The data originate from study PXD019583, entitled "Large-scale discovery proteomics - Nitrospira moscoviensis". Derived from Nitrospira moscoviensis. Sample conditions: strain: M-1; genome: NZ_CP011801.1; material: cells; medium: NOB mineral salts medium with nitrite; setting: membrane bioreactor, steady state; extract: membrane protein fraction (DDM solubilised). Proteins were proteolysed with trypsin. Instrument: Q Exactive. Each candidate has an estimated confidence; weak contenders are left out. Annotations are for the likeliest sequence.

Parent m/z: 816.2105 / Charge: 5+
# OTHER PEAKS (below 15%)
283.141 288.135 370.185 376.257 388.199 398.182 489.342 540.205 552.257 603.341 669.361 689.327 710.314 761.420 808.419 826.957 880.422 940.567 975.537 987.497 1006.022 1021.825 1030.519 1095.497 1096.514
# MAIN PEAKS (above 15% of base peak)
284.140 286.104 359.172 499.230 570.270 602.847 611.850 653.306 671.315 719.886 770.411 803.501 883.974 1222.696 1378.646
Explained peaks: 283.141 -> int PNA | 284.140 -> int PW | 288.135 -> int TW | 359.172 -> int WTA | 376.257 -> y3 | 398.182 -> b4-H2O | 489.342 -> y4 | 499.230 -> b5-H2O | 570.270 -> b6-H2O | 602.847 -> y11-H2O^2 | 603.341 -> y11-NH3^2 | 611.850 -> y11^2 | 669.361 -> y12^2 | 671.315 -> b7-H2O | 689.327 -> b7 | 719.886 -> y13^2 | 770.411 -> y14^2 | 803.501 -> y7 | 826.957 -> y15^2 | 883.974 -> y16^2 | 940.567 -> y8 | 1006.022 -> y18^2 | 1222.696 -> y11
Call: AGTWTATPWSGAGLAVHTGEDPFNITTDPNAHGKEIKTK [weak, 45%]; or AGTWTATPWSGAGIAVHTGEDPFNITTDPNAHGKEIKTK [weak, 45%]
I/L variants: identical fragment masses.
Neutral mass: 4076.016 Da